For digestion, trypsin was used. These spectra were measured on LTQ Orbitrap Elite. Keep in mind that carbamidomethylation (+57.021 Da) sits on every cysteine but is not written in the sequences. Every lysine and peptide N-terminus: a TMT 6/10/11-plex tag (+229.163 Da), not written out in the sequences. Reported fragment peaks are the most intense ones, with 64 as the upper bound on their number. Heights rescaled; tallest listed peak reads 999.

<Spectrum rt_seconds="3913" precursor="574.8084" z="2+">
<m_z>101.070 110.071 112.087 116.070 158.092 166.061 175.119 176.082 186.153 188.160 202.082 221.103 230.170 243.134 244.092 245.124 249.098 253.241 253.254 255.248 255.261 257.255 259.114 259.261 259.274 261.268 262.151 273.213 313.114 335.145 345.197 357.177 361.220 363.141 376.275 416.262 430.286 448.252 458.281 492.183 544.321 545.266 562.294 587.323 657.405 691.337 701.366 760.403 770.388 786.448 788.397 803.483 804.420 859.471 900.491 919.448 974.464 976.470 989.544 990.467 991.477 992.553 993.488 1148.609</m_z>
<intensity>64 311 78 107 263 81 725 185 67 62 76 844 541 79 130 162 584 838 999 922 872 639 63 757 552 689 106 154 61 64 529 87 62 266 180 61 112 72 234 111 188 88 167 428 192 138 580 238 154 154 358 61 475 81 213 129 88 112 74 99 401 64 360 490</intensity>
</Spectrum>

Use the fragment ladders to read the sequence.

For precursor m/z 574.8084 and charge 2+: neutral mass 1147.602 Da.

The y series is read from the C-terminus and starts from water plus a proton (19.018):
y1 175.119: +156.101 = R
y2 262.151: +87.032 = S
y3 361.220: +99.069 = V
y4 448.252: +87.032 = S
y5 562.294: +114.042 = N
y6 691.337: +129.043 = E
y7 804.420: +113.083 = L/I
Subtracting the last y ion from MH+: 344.19 = D with the terminal +229.16

b ions read from the N-terminal end; the starting point is a proton (1.007):
b1 345.197: +344.190 = D with the terminal +229.16
b2 458.281: +113.084 = L/I
b3 587.323: +129.042 = E
b4 701.366: +114.043 = N
b5 788.397: +87.031 = S
The gap from the last b ion to the whole peptide (MH+, less water) is 342.20, which corresponds to an unread stretch

The peptide that matches is DIENSVSR, with a calculated mass of 1147.604 Da. Caveat: nothing in these steps tells L from I.

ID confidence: near certain, 99%
Peak identities: y1 at 175.119, b4 at 701.366, tag ion at 230.170, b1 at 345.197, precursor at 1148.609, y7 at 804.420, b3 at 587.323, b5 at 788.397, y1-NH3 at 158.092, a5 at 760.403, b2 at 458.281, y5 at 562.294, y2-NH3 at 245.124, b5-H2O at 770.388, y6 at 691.337, a2 at 430.286, y2 at 262.151, y5-NH3 at 545.266, internal IEN at 357.177, Imm-R-NH3 at 112.087, y4 at 448.252, y3 at 361.220